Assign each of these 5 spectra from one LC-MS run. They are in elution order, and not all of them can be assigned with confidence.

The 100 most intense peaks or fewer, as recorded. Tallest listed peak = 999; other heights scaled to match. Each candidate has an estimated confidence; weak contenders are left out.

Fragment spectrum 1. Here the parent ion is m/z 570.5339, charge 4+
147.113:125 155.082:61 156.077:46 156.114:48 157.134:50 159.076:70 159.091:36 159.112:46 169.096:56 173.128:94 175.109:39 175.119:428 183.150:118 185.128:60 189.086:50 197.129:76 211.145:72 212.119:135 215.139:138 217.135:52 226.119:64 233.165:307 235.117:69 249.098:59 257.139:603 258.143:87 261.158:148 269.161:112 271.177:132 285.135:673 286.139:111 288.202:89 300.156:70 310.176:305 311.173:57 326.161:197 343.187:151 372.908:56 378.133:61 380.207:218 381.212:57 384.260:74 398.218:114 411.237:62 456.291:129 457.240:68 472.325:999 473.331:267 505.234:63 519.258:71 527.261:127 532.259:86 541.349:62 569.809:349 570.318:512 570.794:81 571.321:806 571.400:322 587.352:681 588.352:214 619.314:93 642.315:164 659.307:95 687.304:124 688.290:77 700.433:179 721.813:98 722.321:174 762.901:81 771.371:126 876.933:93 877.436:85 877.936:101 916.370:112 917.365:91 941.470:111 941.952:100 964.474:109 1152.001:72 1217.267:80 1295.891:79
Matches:
1. HFIEGGDTGNREEHIN[Deamidated]ALIR, probability 90%
Chemical formula: C97H151N31O33; Share of listed intensity explained: 48%; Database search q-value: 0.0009; Protein: 60S ribosomal protein L7 (MMYC01_208150, A0A175VSZ5); Protein's organism: Madurella mycetomatis
Annotation:
AL-CO internal	157.134
TG internal	159.076
y1	175.119
AL internal	185.128
FI-CO internal	233.165
a2	257.139
a2 iso1	258.143
FI internal	261.158
y2-NH3	271.177
b2	285.135
b2 iso1	286.139
y2	288.202
IEG internal	300.156
b3-H2O	380.207
b3-H2O iso1	381.212
y3-NH3	384.260
b3	398.218
y4	472.325
y4 iso1	473.331
b4	527.261
y5	587.352
y5 iso1	588.352
y6	700.433
b13++	721.813
y16++	876.933
y16++ iso1	877.436
y16++ iso2	877.936

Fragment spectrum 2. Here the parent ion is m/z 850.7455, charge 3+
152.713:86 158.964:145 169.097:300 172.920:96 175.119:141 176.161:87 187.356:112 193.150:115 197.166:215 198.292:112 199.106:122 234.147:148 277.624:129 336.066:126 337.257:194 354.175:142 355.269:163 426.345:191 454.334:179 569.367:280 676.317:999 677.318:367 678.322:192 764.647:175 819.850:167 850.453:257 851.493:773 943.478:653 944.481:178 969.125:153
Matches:
1. SGSANSATETKPAANAFPAVPEESSK at M+2, probability 60%
Annotation:
y2	234.147
PAAN internal	354.175
y6	676.317
y6 iso1	677.318
y6 iso2	678.322
y9	943.478
y9 iso1	944.481

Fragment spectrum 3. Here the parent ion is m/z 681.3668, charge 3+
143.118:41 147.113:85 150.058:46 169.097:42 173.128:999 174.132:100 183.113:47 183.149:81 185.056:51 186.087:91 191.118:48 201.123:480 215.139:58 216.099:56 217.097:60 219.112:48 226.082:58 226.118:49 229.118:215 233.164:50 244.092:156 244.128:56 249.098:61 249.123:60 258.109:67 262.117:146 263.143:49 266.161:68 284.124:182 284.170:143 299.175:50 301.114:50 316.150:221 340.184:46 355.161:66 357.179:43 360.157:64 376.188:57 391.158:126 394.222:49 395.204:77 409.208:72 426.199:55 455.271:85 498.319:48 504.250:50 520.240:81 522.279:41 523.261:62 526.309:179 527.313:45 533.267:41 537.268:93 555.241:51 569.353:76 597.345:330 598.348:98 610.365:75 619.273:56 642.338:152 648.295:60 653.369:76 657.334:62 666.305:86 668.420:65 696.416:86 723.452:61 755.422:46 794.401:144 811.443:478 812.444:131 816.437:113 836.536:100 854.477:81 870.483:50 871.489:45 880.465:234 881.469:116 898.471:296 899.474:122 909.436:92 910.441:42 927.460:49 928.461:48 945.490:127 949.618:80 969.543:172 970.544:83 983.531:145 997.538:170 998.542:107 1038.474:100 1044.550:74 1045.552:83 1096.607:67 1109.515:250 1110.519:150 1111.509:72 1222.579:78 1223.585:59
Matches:
1. RGIQAAVDSVVEYLQQHK at M+1, probability 99%
Chemical formula: C89H145N27O28; Share of listed intensity explained: 41%; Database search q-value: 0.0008; Protein: Heat shock protein 60 (MMYC01_201385, A0A175WCI9); Protein's organism: Madurella mycetomatis
Annotation:
y1	147.113
y2-H2O	266.161
y2	284.170
b6++	299.175
AAVD internal	357.179
y3-H2O	394.222
y3-NH3	395.204
b4	455.271
y4-H2O	522.279
y4-NH3	523.261
b5	526.309
b5 iso1	527.313
YLQQ internal	533.267
a6	569.353
b6	597.345
b6 iso1	598.348
y5	653.369
a7	668.420
b7	696.416
b8-NH3	794.401
b8	811.443
b8 iso1	812.444
y6	816.437
a9	870.483
a9 iso1	871.489
b9-H2O	880.465
b9-H2O iso1	881.469
b9	898.471
b9 iso1	899.474
y7-H2O	927.460
y7-H2O iso1	928.461
y7	945.490
a10	969.543
a10 iso1	970.544
b10	997.538
b10 iso1	998.542
y8	1044.550
y8 iso1	1045.552
b11	1096.607

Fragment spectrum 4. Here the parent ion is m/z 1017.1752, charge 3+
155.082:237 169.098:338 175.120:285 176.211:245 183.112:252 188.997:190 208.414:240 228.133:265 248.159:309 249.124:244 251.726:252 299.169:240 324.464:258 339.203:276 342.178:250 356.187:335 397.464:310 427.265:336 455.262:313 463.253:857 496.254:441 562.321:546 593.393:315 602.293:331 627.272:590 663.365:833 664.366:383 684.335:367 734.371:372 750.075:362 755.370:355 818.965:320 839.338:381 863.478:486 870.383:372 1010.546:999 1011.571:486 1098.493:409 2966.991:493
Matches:
1. ALNGVSAPSEGANATEVAADNVFTVTVGASTK at M+1, probability 85%
Chemical formula: C129H210N36O49; Share of listed intensity explained: 40%; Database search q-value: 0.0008; Protein: Trehalose-phosphatase (MMYC01_201933, A0A175WCT4); Protein's organism: Madurella mycetomatis
Annotation:
VGA internal	228.133
y2	248.159
b3	299.169
b4	356.187
a5	427.265
b5	455.262
y5	463.253
y6	562.321
y7	663.365
y7 iso1	664.366
y9	863.478
y10	1010.546

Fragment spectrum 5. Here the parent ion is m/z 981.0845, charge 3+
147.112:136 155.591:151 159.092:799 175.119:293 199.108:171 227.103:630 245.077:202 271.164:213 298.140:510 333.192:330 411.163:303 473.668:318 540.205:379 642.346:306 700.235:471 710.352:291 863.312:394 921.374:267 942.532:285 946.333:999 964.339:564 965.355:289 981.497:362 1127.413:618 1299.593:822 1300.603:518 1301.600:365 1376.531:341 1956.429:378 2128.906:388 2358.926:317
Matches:
1. TGHDEC[Carbamidomethyl]YTYVQWTPEAYEETFWK at M+1, probability 80%
2. TGHDEC[Carbamidomethyl]YTYVQ[Deamidated]WTPEAYEETFWK, probability 10%
The 1 Da shift has two readings: isotope or deamidation.
Protein: GH16 domain-containing protein (MMYC01_202994, A0A175WDP7); Protein's organism: Madurella mycetomatis
Annotation (top candidate):
y1	147.112
immonium W	159.092
TP internal	199.108
PE internal	227.103
DE internal	245.077
PEA internal	298.140
y2	333.192
b4	411.163
b8-H2O++	473.668
b5	540.205
b6	700.235
y5	710.352
b8-H2O	946.333
b8	964.339
b9	1127.413
y10	1299.593
y10 iso1	1300.603
y10 iso2	1301.600

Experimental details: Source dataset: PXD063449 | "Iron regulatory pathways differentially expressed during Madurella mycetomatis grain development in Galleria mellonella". Species: Madurella mycetomatis. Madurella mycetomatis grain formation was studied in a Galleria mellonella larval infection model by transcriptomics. The sample: strain: MM55; material: mycelia; treatment: iron limitation; time: 7 days; medium: iron-deplete yeast nitrogen base with glucose and glutamine, pH 6.5; extract: SDS lysate, FASP tryptic digest. The protease used was trypsin. Data were collected with HCD fragmentation on Q Exactive.